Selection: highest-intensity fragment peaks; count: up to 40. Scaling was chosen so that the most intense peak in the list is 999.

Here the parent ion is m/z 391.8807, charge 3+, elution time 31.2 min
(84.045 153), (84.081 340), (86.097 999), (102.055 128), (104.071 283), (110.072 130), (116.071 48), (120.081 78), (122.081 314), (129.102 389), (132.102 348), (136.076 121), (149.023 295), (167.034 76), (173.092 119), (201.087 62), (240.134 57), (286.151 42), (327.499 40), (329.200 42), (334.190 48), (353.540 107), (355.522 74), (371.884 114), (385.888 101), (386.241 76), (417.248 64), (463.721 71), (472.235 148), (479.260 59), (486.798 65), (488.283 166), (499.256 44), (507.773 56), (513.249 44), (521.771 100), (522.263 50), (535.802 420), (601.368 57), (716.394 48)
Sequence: KEKEHYQVL (fairly high)
Calculated mass: 1172.6190 Da; Precursor mass error: +1.1 ppm; Share of listed intensity explained: 45%; Bond coverage: 3 of 8; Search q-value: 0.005; Protein's organism: Homo sapiens; Order taken from the database: K1-K3, E4-Q7
Matched peaks: 86.097 is Imm-L/I, 132.102 is y1, 84.081 is Imm-K-NH3, 84.045 is Imm-E-H2O, 472.235 is b7^2, 110.072 is Imm-H, 102.055 is Imm-E, 136.076 is Imm-Y, 521.771 is b8^2, 386.241 is b3, 463.721 is b7-NH3^2, 240.134 is b2-H2O, 513.249 is b8-NH3^2

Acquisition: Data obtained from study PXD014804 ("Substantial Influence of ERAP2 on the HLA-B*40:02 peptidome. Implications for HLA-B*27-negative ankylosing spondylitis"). The sample was obtained from Homo sapiens. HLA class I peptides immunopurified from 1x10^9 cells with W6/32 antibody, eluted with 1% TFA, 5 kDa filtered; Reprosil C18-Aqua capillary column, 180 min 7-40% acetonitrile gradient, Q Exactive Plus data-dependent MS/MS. Recorded for this sample: strain: HMy2.C1R transfected with HLA-B*40:02; material: B lymphoblastoid cells; extract: HLA class I-bound peptides (W6/32 immunoaffinity, acid elution). Digestion protocol: none (no protease). These are HCD spectra.